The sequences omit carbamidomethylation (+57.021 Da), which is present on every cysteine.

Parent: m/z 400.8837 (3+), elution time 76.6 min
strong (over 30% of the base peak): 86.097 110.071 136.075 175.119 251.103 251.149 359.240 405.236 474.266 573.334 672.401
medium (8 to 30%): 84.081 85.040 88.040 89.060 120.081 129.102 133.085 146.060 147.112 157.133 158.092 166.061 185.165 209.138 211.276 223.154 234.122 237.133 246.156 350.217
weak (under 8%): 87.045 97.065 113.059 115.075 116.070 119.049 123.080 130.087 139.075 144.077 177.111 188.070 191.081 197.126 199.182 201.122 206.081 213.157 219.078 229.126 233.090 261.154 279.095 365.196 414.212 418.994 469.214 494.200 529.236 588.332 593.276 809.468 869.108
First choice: DYIHVVDLAR
Posterior probability: 99%
Other contenders: none close
Chemical formula: C54H85N15O16
Precursor error: -0.5 ppm
Cleavages seen: 8 of 9
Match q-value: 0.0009
Peak annotations: y1 at 175.119, y2 at 246.156, y3 at 359.240, y4 at 474.266, y5 at 573.334, y6 at 672.401, y7 at 809.468, y7++ at 405.236, b2 at 279.095, b4 at 529.236, y1-NH3 at 158.092, y2-NH3 at 229.126, a1 at 88.040, a2 at 251.103, int. HV-CO at 209.138, int. IH-CO at 223.154, int. HV at 237.133, int. IH at 251.149, int. IHV at 350.217, int. YIH at 414.212, immonium L/I at 86.097, immonium H at 110.071, immonium Y at 136.075

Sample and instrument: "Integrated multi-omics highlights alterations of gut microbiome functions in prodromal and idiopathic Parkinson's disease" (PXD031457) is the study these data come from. Experimental condition: organism: human gut metagenome; material: feces. Peptides were produced with trypsin as the protease. The experiment used Q Exactive HF as its mass spectrometer.